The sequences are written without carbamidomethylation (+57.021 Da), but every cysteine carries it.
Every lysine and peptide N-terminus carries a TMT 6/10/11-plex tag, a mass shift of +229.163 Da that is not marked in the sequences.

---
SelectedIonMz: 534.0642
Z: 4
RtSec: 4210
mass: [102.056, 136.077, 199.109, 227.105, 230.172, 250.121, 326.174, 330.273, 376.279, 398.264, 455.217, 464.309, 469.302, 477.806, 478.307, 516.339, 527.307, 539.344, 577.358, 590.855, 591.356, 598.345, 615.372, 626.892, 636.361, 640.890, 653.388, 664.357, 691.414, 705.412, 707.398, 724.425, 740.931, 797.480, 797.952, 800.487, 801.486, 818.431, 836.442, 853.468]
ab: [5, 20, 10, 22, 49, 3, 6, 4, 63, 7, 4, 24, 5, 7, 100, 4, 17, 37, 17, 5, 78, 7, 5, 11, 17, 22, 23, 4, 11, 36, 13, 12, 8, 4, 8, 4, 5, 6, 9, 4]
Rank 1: PAEAKPEVEANYK (prob. 0.99)
Mods: only the fixed ones
Precursor error: +8.9 ppm
Intensity explained: 83%
Cleavages seen: 10 of 12
Taxon: Desulfitobacterium hafniense
Order not fixed by the main ion series: P1-A2, P6-E7
Peaks accounted for:
ion	m/z
b5++	478.307
b7++	591.356
y1	376.279
cleaved tag	230.172
y2	539.344
b9++	705.412
y3	653.388
internal-PE	227.105
b8++	640.890
imm(Y)	136.077
y3-NH3	636.361
b3	527.307
y4-NH3	707.398
y4	724.425
internal-PE-CO	199.109
y5-NH3	836.442
b10++	740.931
b11++	797.952
b2	398.264
b4	598.345
internal-PEV	326.174
b5-H2O++	469.302
imm(E)	102.056
internal-PEVE	455.217
y5	853.468

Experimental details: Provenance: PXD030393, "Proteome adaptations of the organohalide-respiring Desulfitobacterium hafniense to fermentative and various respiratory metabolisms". Taxonomy: Desulfitobacterium hafniense DCB-2. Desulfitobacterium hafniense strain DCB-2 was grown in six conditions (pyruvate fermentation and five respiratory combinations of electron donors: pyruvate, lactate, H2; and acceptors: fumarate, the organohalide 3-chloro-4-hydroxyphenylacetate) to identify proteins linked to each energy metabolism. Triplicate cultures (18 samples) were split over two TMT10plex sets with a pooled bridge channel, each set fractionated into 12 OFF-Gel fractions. The sample: strain: DCB-2; material: cells; extract: OFF-Gel peptide fraction; fraction: 02. Digest: trypsin. For these measurements the instrument was Orbitrap Fusion Lumos and fragmentation was done by HCD.